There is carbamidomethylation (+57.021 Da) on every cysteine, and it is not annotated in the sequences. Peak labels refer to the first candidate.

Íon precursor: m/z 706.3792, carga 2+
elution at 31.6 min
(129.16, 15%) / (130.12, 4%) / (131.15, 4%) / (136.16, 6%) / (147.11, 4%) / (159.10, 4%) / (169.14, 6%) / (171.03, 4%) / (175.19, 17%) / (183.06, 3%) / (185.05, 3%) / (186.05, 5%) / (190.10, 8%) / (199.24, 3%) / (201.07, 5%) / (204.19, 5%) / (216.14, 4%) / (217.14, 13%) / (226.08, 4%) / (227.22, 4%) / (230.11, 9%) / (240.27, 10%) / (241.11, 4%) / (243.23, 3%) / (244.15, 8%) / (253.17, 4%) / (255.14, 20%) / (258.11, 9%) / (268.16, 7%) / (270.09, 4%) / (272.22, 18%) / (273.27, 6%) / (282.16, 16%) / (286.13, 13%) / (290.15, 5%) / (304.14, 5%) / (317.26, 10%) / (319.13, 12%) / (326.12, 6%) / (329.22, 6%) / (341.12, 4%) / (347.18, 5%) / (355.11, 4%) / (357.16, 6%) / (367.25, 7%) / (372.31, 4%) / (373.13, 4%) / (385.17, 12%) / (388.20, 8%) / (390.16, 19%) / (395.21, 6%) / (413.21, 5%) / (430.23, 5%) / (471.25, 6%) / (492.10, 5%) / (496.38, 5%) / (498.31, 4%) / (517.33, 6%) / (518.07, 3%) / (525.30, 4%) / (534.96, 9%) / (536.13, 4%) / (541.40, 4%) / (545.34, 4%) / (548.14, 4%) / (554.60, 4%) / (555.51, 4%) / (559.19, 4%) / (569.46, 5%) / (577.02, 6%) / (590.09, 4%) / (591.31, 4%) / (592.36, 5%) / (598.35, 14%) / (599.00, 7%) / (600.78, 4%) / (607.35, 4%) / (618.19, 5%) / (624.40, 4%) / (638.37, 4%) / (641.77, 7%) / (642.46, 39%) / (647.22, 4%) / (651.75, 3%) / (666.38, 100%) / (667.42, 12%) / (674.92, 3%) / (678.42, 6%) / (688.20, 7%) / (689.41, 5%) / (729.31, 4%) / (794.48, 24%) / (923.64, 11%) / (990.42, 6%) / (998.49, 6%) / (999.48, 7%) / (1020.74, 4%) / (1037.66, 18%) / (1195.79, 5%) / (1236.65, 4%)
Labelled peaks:
| m/z | ion |
|---|---|
| 175.19 | y(1) |
| 217.14 | b(2) |
| 255.14 | y(2)-NH3 |
| 272.22 | y(2) |
| 286.13 | b(3)-H2O |
| 304.14 | b(3) |
| 347.18 | a(4) |
| 357.16 | b(4)-H2O |
| 367.25 | y(3)-H2O |
| 385.17 | y(3) |
| 471.25 | b(5)-H2O |
| 498.31 | y(4) |
| 569.46 | y(5) |
| 598.35 | y(11)++ |
| 618.19 | b(6) |
| 666.38 | y(6) |
| 667.42 | y(6) iso1 |
| 729.31 | b(7)-NH3 |
| 794.48 | y(7) |
| 923.64 | y(8) |
| 1037.66 | y(9) |
| 1195.79 | y(11) |
Candidate sequences:
1. TDSANEKPALIPR (99%)
Monoisotopic mass: 1410.7467 Da
Precursor mass error: -2.0 ppm
Explained intensity: 41%
Cleavages seen: 11 of 12
Source protein: SPATS2-like protein (SPATS2L, Q9NUQ6)
Protein positions: 118-130
Taxon: Homo sapiens
Order not shown by the fragments: T1-D2

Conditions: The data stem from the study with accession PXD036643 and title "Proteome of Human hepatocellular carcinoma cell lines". Sample: Homo sapiens. Cells lysed in T-PER with sonication, FASP trypsin digestion, high-pH reversed-phase tip fractionation into six fractions; nanoLC C18 80-min gradient on Orbitrap Fusion Lumos, DDA with HCD and ion-trap MS2. Sample conditions: run type: fraction series; strain: HCCLM3; material: cultured cells; health: hepatocellular carcinoma; medium: DMEM with 10% fetal bovine serum; extract: whole-cell lysate tryptic peptides, high-pH reversed-phase fractionated; fraction: 2. Protein cleavage by trypsin. Note that fragmentation was by HCD. Fragment tolerance: 0.5 m/z.